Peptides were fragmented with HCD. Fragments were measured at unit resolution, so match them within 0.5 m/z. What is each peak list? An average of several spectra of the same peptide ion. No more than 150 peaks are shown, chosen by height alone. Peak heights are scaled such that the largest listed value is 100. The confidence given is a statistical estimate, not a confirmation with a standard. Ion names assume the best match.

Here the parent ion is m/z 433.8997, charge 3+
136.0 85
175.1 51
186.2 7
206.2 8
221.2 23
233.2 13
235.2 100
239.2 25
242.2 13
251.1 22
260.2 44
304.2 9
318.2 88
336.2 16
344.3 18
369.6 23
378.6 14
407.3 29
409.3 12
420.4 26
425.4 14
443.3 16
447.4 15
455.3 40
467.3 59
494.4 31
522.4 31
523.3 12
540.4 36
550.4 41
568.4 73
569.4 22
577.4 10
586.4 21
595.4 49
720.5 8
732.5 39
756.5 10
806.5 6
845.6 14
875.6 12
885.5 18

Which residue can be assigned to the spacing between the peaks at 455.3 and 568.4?
Gap of 113.1 observed, consistent with residue mass 113.1 for leucine or isoleucine (L/I).

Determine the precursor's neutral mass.
First m/z − 1.00728, then × 3: 1298.677 Da.

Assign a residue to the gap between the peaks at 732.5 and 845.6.
The spacing comes out at 113.1. That corresponds to leucine or isoleucine (L/I), residue mass 113.1.

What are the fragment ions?
y2 +LK 260.2; y3 +F 407.3; y4 +S 494.4; y5 +T 595.4; y6 +H 732.5; y7 +I 845.6; b2 +HP 235.2; b4 +GY 455.3; b5 +I 568.4; b7 +HT 806.5; b8^2 +S 447.4; y2-H2O 242.2; b5-H2O 550.4; b6-H2O^2 344.3; b10^2 or y5-H2O 577.4; immonium Y 136.0; b5 isotope 569.4

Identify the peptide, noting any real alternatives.
HPGYIHTSFLK [99%]

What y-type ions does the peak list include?
y2, y3, y4, y5, y6 and y7.

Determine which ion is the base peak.
The ion b2 accounts for m/z 235.2: the first 2 residues (HP), charge 1+.